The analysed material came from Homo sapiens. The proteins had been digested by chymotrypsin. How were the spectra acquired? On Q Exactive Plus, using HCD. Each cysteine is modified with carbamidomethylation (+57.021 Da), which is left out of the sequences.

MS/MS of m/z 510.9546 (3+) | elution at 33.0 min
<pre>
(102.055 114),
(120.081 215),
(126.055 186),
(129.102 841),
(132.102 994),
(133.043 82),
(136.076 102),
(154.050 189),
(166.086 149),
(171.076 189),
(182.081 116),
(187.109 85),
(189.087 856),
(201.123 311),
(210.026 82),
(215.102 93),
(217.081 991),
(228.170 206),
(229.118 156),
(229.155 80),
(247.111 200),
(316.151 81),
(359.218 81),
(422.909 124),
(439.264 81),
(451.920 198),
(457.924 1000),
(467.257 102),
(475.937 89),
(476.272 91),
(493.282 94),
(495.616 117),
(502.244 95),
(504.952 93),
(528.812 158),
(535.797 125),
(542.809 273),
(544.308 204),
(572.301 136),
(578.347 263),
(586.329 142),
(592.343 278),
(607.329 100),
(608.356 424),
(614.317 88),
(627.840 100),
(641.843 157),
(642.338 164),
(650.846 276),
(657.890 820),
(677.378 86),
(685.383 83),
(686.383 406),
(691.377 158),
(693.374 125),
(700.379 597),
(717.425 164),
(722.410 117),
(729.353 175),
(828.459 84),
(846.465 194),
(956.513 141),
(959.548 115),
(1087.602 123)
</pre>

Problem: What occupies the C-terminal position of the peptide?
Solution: Leucine or isoleucine (L/I).

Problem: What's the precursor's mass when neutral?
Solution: From (m/z − 1.00728) × 3 we get 1529.842 Da.

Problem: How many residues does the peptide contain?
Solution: The peptide has 13 residues.

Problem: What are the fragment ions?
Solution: {"102.055": "Imm-E", "132.102": "y1", "187.109": "internal SV", "189.087": "a2", "201.123": "internal EV-CO", "217.081": "b2", "228.170": "internal VK", "229.118": "internal EV", "316.151": "b3", "359.218": "y6^2+", "504.952": "parent-H2O^3+", "535.797": "y9-NH3^2+", "544.308": "y9^2+", "572.301": "b5", "607.329": "b10^2+", "608.356": "y10^2+", "641.843": "b11-H2O^2+", "642.338": "b11-NH3^2+", "650.846": "b11^2+", "657.890": "y11^2+", "685.383": "b6", "691.377": "b12-H2O^2+", "700.379": "b12^2+", "717.425": "y6", "722.410": "y12^2+", "828.459": "y7-H2O", "846.465": "y7", "959.548": "y8", "1087.602": "y9"}

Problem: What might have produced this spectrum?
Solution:
1. SEVKQIEKRDSVL (near certain)